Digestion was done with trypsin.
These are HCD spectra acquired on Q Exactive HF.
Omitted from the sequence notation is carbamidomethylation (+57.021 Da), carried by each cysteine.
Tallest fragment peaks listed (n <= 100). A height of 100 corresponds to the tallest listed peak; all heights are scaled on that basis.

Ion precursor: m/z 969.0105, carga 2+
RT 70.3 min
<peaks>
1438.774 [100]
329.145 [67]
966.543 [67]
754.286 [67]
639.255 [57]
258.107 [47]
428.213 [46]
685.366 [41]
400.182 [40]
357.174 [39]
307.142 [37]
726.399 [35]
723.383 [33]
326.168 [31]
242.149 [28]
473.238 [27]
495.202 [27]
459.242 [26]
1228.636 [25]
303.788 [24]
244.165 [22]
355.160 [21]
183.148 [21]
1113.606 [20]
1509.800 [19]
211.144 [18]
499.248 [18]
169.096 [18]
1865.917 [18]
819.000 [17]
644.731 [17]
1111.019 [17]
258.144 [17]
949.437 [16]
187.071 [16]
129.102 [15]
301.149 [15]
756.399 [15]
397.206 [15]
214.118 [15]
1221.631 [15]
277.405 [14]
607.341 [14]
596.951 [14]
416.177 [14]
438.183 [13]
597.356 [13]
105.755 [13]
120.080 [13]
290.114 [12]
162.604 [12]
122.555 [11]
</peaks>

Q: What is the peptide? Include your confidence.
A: ADAAVAPIDFPIAPAAAMPK
Chance of being right: 0.99

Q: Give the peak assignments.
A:
mz,ion
1438.774,y14
329.145,b4
966.543,y10
258.107,b3
428.213,b5
685.366,y7
357.174,internal-DAAV
326.168,internal-PID
242.149,internal-AAV
473.238,internal-PIDF
1228.636,y12
244.165,y2
1113.606,y11
1509.800,y15
499.248,b6
187.071,b2
129.102,y1-18
301.149,a4
756.399,y8
397.206,internal-APID
214.118,internal-AAA
120.080,imm(F)

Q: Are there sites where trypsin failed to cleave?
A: Count: 0.